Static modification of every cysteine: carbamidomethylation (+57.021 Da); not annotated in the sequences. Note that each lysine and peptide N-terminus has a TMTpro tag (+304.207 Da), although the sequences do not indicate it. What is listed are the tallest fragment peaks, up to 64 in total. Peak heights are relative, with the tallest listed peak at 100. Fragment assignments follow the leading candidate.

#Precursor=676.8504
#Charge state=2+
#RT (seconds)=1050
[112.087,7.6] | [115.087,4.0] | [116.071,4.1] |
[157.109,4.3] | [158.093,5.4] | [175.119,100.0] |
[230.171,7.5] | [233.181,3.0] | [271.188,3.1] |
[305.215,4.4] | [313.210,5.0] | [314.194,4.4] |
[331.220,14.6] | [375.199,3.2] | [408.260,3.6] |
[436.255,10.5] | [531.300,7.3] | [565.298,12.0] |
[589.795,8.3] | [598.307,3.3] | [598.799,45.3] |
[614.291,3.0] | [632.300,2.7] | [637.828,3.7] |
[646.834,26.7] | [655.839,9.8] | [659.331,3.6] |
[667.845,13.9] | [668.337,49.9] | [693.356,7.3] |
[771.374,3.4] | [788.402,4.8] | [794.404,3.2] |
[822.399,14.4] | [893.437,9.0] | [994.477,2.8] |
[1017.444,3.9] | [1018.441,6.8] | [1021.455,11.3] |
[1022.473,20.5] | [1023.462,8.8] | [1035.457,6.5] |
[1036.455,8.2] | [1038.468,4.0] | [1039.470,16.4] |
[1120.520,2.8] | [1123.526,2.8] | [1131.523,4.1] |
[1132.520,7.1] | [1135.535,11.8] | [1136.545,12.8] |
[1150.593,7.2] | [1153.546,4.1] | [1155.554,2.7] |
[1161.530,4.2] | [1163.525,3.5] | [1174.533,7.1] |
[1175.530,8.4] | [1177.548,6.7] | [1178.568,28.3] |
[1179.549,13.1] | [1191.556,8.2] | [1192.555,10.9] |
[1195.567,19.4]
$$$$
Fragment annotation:
immonium R-NH3: 112.09
y(1)-H2O: 157.11
y(1)-NH3: 158.09
y(1): 175.12
whole tag: 305.22
y(2)-H2O: 313.21
y(2)-NH3: 314.19
y(2): 331.22
a(1): 408.26
b(1): 436.26
y(4): 531.30
b(2): 565.30
b(7)++: 589.80
prec-H2O++: 667.85
prec-NH3++: 668.34
b(3): 693.36
y(6)-NH3: 771.37
y(6): 788.40
a(4): 794.40
b(4): 822.40
b(5): 893.44
b(6): 1022.47
First choice: MEQEAERR
Match confidence: very high
PTMs: only the fixed ones
Error: +1.7 ppm
Explained intensity: 47%
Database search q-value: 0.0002
Protein's organism: Homo sapiens
Precursor neutral mass: 1351.686 Da

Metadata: The proteins had been digested by trypsin. The data were collected using HCD fragmentation.